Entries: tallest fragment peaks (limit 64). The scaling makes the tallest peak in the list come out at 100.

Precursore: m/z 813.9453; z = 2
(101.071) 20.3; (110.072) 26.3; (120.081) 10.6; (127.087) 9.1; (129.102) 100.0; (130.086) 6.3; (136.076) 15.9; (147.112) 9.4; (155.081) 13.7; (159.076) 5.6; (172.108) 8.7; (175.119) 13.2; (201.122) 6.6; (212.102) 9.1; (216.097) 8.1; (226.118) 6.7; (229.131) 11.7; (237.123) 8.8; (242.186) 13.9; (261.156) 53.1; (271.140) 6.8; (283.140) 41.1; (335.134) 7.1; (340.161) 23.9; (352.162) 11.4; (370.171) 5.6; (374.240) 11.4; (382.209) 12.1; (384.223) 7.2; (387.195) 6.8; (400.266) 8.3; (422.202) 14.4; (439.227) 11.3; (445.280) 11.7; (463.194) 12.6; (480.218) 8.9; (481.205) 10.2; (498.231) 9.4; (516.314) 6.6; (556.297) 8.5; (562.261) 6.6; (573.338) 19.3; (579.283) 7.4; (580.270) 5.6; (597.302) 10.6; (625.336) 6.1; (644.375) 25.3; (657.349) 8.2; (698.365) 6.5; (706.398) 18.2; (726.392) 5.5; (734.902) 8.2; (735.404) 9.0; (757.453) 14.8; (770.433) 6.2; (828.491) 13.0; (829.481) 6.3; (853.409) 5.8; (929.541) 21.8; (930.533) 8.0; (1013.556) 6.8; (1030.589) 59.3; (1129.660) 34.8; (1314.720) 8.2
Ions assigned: y2+ at 261.156 | y3+ at 374.240 | y4+ at 445.280 | y5+ at 516.314 | y6+ at 573.338 | y7+ at 644.375 | y8+ at 757.453 | y9+ at 828.491 | y10+ at 929.541 | y11+ at 1030.589 | y12+ at 1129.660 | y14+ at 1314.720 | y15++ at 706.398 | y16++ at 734.902 | y17++ at 770.433 | b2+ at 159.076 | b3+ at 216.097 | b5+ at 370.171 | b6+ at 498.231 | b7+ at 597.302 | y11-NH3+ at 1013.556 | y16-NH3++ at 726.392 | b5-H2O+ at 352.162 | b6-H2O+ at 480.218 | b6-NH3+ at 481.205 | b7-H2O+ at 579.283 | b7-NH3+ at 580.270 | b10-NH3+ at 853.409 | int. GP-CO at 127.087 | int. GP at 155.081 | int. VT at 201.122 | int. GPG at 212.102 | int. AGP at 226.118 | int. IK at 242.186 | int. AGAA at 271.140 | int. PGQ at 283.140 | int. GPGQ at 340.161 | int. PGQV at 382.209 | Q immonium at 101.071 | y16++ iso1 at 735.404
Sequence: SAGPGQVTTALAGAAIKN
Confidence: 99%
Formula: C69H119N21O24
Cleavages seen: 16 of 17
Protein: Golgi-associated RAB2 interactor protein 3 (GARIN3, Q8TC56)
Observed mass: 1625.876 Da
Order not shown by the fragments: K17-N18

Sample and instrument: Sampled organism(s): Homo sapiens. Recorded for this sample: material: ejaculated spermatozoa. Fragmentation by HCD.